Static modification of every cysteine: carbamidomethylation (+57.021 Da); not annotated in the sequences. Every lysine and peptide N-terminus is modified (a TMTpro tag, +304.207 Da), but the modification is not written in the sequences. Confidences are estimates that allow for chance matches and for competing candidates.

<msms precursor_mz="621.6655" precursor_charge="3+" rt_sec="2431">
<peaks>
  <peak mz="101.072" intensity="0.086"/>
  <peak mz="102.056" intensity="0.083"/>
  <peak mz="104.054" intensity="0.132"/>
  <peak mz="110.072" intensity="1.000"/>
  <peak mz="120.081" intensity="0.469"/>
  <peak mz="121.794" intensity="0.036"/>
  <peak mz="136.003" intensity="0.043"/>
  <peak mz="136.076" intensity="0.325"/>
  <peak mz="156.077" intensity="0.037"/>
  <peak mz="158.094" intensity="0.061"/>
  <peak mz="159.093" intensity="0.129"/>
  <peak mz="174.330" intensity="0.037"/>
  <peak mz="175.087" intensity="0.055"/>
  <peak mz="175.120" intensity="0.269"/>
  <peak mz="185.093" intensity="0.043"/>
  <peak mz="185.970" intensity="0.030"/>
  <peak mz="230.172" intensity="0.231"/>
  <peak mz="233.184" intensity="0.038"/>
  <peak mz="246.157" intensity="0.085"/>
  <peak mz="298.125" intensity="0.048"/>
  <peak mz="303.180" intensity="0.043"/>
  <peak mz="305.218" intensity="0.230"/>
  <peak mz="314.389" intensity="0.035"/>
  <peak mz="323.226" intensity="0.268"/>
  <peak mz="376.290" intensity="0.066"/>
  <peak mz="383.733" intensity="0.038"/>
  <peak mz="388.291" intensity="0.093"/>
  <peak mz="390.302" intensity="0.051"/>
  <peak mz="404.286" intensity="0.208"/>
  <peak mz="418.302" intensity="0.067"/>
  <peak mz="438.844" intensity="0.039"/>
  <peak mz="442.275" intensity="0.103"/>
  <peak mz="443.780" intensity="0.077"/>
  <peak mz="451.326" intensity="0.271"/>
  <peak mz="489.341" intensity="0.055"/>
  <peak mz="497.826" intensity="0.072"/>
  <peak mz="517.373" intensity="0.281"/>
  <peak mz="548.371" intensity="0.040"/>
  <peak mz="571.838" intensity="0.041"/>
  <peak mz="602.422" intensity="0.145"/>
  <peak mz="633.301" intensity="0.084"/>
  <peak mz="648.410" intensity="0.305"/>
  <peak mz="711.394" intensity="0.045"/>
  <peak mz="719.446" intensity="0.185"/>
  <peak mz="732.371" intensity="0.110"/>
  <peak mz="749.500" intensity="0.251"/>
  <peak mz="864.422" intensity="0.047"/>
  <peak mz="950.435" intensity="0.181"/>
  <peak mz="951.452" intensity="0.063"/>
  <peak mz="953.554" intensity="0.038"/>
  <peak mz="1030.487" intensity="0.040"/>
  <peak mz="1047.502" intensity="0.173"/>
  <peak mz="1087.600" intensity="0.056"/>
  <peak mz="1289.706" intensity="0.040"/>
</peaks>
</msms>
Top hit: VLMAPPSMVSNEQR (99%)
Modified residues: only the fixed ones
Elemental formula: C73[13C]7H136N20[15N]2O24S2
Calculated mass: 1861.9715 Da
Matched intensity: 36%
Source protein: Exportin-4 (Xpo4, Q9ESJ0)
Location: 21-34
Protein's organism: Mus musculus
Precursor neutral mass: 1861.975 Da
Peaks accounted for: 101.072 imm Q, 102.056 imm E, 104.054 imm M, 158.094 y1-NH3, 175.120 y1, 303.180 y2, 305.218 cleaved tag, 376.290 a1, 404.286 b1, 517.373 b2, 633.301 y5, 648.410 b3, 719.446 b4, 732.371 y6, 950.435 y8, 1030.487 y9-NH3, 1047.502 y9

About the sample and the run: Sample from Mus musculus. Sample details: material: medial prefrontal cortex. Cleaved with trypsin. Mass spectrometer used: Orbitrap Fusion Lumos.